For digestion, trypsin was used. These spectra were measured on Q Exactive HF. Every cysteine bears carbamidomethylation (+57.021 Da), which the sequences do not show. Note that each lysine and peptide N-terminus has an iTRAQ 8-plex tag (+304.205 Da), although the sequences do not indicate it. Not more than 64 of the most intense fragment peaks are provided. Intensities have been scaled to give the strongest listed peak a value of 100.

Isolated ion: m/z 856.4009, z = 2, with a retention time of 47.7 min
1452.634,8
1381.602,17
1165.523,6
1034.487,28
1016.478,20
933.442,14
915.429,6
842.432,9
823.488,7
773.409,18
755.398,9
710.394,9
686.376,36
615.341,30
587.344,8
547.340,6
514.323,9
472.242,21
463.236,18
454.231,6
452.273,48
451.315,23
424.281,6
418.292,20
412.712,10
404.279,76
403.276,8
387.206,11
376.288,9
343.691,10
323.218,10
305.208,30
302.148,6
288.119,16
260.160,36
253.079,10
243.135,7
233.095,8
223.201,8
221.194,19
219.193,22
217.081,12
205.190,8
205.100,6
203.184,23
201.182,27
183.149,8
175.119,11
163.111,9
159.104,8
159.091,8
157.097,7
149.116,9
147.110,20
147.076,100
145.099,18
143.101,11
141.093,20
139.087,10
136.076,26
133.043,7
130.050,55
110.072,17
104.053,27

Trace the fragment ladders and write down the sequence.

A precursor at m/z 856.4009 with charge 2+ means a neutral mass of 1710.787 Da.

b fragments, read from the N-terminus, starting with one proton (1.007):
b1 452.273: +451.266 = F with the terminal +304.21
b2 615.341: +163.068 = Y
b3 686.376: +71.035 = A
b4 773.409: +87.033 = S
b5 933.442: +160.033 = C(+57.02)
b6 1034.487: +101.045 = T
b7 1165.523: +131.036 = M
b9 1381.602: +216.079 = possibly D + T, or E + S
b10 1452.634: +71.032 = A
Subtract the last b ion from the whole peptide (MH+, less water): 241.15 = possibly L/I + Q

These steps get as far as FYASCTM[gap 216.079]A[gap 241.15], leaving the gaps open.

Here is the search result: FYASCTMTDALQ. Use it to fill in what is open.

The gap of 216.079 is TD, calculated 216.075.
The gap of 241.15 is LQ, calculated 241.143.
The whole peptide comes to 1710.790 Da, against 1710.787 measured.

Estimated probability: 99%
Peak identities: 104.053 is Imm-M; 130.050 is y1-NH3; 133.043 is Imm-C(cam); 136.076 is Imm-Y; 147.076 is y1; 205.100 is int TM-CO; 217.081 is int TD; 233.095 is int TM; 243.135 is y2-NH3; 260.160 is y2; 288.119 is int TDA; 305.208 is intact tag; 424.281 is a1; 452.273 is b1; 587.344 is a2; 615.341 is b2; 686.376 is b3; 755.398 is b4-H2O; 773.409 is b4; 915.429 is b5-H2O; 933.442 is b5; 1016.478 is b6-H2O; 1034.487 is b6; 1165.523 is b7; 1381.602 is b9; 1452.634 is b10